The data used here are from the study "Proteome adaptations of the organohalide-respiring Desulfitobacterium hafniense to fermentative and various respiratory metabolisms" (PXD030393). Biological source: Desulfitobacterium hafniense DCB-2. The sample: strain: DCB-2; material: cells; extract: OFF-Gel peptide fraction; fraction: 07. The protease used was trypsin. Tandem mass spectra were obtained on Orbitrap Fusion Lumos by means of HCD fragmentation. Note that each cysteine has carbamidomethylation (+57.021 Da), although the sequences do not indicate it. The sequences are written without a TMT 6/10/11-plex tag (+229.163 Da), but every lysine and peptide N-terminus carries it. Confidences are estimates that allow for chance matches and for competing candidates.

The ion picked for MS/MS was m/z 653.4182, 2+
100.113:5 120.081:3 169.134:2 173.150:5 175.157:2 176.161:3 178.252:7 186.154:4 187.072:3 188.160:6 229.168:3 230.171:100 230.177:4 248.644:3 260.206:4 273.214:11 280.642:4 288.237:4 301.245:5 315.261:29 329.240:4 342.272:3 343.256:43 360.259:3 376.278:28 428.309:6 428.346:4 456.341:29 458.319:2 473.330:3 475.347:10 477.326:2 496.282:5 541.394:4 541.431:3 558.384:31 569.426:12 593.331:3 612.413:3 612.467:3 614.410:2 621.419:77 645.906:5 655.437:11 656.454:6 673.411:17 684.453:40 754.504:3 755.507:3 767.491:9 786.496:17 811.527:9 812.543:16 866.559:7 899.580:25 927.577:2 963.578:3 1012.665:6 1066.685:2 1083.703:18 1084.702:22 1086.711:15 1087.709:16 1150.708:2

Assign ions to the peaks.
376.28: y1+, 475.35: y2+, 963.58: y6+, 343.26: b1+, 456.34: b2+, 569.43: b3+, 684.45: b4+, 458.32: y2-NH3+, 558.38: y3-CH4SO+, 673.41: y4-CH4SO+, 786.50: y5-CH4SO+, 899.58: y6-CH4SO+, 767.49: b5-CH4SO+, 866.56: b6-CH4SO+, 315.26: a1+, 428.35: a2+, 541.43: a3+, 656.45: a4+, 621.42: parent-CH4SO++, 230.17: intact tag

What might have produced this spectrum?
* ILLDM(+15.99)VK	99%

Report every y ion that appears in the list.
y1, y2 and y6.

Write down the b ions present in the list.
b1, b2, b3 and b4.

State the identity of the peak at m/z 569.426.
m/z 569.426 is identified as b3+, representing the first 3 residues (ILL), charge 1+.